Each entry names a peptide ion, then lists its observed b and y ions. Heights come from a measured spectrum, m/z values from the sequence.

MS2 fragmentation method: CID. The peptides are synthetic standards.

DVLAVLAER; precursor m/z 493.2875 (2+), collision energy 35
175.119; 7 y1
215.103; 39 b2
294.179; 1 y5++
304.162; 35 y2
328.187; 45 b3
375.199; 68 y3
386.240; 30 y7++
399.224; 82 b4
435.774; 1 y8++
488.283; 62 y4
498.292; 7 b5
587.351; 83 y5
611.376; 59 b6
658.388; 72 y6
682.413; 35 b7
771.472; 100 y7
811.456; 9 b8
870.541; 1 y8

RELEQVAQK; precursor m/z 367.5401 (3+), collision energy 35
138.089; 1 y2++
147.113; 9 y1
200.121; 4 b3++
223.142; 8 y4++
264.642; 11 b4++
275.171; 9 y2
286.151; 8 b2
287.171; 9 y5++
328.672; 56 b5++
346.208; 100 y3
378.206; 13 b6++
399.235; 18 b3
408.235; 4 y7++
445.277; 38 y4
472.756; 11 y8++
477.754; 16 b8++
528.278; 43 b4
573.336; 9 y5
656.336; 15 b5
702.378; 1 y6
755.405; 1 b6
815.462; 1 y7
826.442; 1 b7

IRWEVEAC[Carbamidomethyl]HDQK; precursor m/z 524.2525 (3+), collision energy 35
147.113; 1 y1
264.132; 1 y4++
270.192; 2 b2
275.171; 12 y2
293.161; 1 b4++
344.148; 1 y5++
379.666; 5 y6++
390.198; 3 y3
407.216; 2 b6++
442.735; 2 b7++
444.187; 3 y7++
456.272; 2 b3
493.722; 5 y8++
527.257; 1 y4
558.243; 1 y9++
585.314; 8 b4
591.280; 2 b9++
648.793; 100 b10++
651.283; 3 y10++
684.383; 8 b5
687.288; 4 y5
712.822; 5 b11++
729.333; 1 y11++
758.325; 5 y6
813.425; 9 b6
884.462; 3 b7
887.368; 2 y7
986.436; 1 y8
1044.493; 2 b8
1181.552; 1 b9
1296.579; 1 b10

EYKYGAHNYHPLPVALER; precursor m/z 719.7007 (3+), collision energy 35
209.126; 1 y3++
211.108; 3 b3++
293.113; 1 b2
294.179; 1 y5++
304.162; 1 y2
321.150; 1 b5++
342.706; 13 y6++
399.248; 2 y7++
417.246; 8 y3
421.208; 4 b3
425.198; 3 b7++
447.774; 14 y8++
482.220; 1 b8++
488.283; 5 y4
516.303; 16 y9++
563.751; 3 b9++
584.271; 12 b4
587.351; 8 y5
632.281; 33 b10++
641.293; 7 b5
654.857; 22 y11++
684.404; 100 y6
712.330; 5 b6
723.386; 13 y12++
737.349; 9 b12++
787.415; 70 y14++
797.488; 5 y7
835.410; 2 b14++
849.389; 5 b7
868.947; 82 y15++
894.541; 91 y8
927.470; 5 b16++
963.432; 1 b8
991.992; 6 b17++
1014.526; 1 y17++
1031.600; 8 y9
1126.495; 2 b9
1194.663; 3 y10
1263.554; 3 b10

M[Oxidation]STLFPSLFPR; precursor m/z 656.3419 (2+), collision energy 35
235.075; 5 b2
272.172; 8 y2
310.182; 1 y5++
336.122; 4 b3
358.708; 1 y6++
419.240; 14 y3
432.242; 3 y7++
449.206; 7 b4
532.324; 6 y4
539.308; 1 y9++
582.824; 2 y10++
596.275; 37 b5
619.356; 5 y5
693.328; 1 b6
716.409; 100 y6
780.360; 1 b7
863.477; 43 y7
893.444; 8 b8
976.561; 16 y8
1040.512; 7 b9
1077.609; 7 y9
1137.565; 1 b10
1164.641; 1 y10